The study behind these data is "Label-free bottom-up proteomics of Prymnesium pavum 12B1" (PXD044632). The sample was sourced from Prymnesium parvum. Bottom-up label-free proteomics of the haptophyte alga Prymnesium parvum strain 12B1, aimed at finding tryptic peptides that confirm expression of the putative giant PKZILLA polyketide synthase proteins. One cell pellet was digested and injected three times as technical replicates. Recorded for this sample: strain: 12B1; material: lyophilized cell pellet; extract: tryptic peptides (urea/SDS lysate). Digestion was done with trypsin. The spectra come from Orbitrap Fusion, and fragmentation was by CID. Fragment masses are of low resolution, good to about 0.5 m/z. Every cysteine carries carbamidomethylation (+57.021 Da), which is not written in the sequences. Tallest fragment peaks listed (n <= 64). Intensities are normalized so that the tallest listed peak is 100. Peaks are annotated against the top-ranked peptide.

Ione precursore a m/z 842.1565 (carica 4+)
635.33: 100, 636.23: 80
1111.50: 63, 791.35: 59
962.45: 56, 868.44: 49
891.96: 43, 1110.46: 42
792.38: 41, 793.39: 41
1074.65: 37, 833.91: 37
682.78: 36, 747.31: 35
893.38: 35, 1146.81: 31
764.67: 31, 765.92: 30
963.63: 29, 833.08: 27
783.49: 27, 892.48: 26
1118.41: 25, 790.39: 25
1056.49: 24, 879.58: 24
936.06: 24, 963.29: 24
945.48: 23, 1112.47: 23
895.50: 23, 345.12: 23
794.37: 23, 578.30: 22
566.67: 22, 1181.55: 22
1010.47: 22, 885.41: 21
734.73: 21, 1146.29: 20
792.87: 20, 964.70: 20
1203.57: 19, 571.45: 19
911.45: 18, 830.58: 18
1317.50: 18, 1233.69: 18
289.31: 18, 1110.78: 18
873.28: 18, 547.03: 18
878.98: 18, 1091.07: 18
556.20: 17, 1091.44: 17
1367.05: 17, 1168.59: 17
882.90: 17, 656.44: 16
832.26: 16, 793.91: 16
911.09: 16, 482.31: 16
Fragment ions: 578.30 (y6); 635.33 (y7 +G); 791.35 (y9 +GV); 962.45 (y11 +GN); 1317.50 (y15); 764.67 (y17++ +PL); 792.87 (y18++ +G); 1056.49 (y33+++); 1110.46 (b10); 556.20 (b10++); 682.78 (b13++ +PGV); 747.31 (b14++ +E); 790.39 (b15++ +S); 1146.29 (b23++); 911.09 (b18-H2O++); 963.29 (y11 isotope)
Hits:
1. TPGHPEFGWTPGVESTTGPLGQGIGNGVGM[Oxidation]AAAAK [near certain]
Molecular formula: C147H225N41O48S
Calculated monoisotopic mass: 3364.6146 Da
Mass error: -5.3 ppm
Bonds covered: 13 of 34
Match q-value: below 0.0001
Taxon: Prymnesium parvum